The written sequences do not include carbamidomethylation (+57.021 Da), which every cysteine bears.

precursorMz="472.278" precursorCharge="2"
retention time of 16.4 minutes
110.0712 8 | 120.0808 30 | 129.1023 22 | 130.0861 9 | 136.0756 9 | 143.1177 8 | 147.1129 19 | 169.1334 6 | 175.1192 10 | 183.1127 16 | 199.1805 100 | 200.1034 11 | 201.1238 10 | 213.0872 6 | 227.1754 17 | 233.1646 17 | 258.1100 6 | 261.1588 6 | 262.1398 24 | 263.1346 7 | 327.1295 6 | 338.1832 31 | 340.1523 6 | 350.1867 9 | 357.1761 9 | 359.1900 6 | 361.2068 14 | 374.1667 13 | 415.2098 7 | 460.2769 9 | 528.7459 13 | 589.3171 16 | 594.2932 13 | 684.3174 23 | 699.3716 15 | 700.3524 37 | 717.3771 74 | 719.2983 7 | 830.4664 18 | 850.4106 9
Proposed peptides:
  LIQEVVDK, probability 99%
Bonds covered: 7 of 7; Neutral mass: 942.541 Da; Stretches of unproven order: none
Identified fragments: 129.1023: y1-H2O; 130.0861: y1-NH3; 147.1129: y1; 199.1805: a2; 227.1754: b2; 258.1100: internal QE; 262.1398: y2; 350.1867: y6-H2O^2; 357.1761: internal QEV; 359.1900: y6^2; 361.2068: y3; 460.2769: y4; 589.3171: y5; 699.3716: y6-H2O; 700.3524: y6-NH3; 717.3771: y6; 830.4664: y7

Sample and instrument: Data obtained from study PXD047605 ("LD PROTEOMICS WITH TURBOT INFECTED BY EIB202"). Sample species: Scophthalmus maximus. Conditions of this sample: material: liver lipid droplets; time: 48 hours post-injection; treatment: PBS injection (control). Proteins were digested with trypsin. MS/MS on Q Exactive HF, fragmentation by HCD.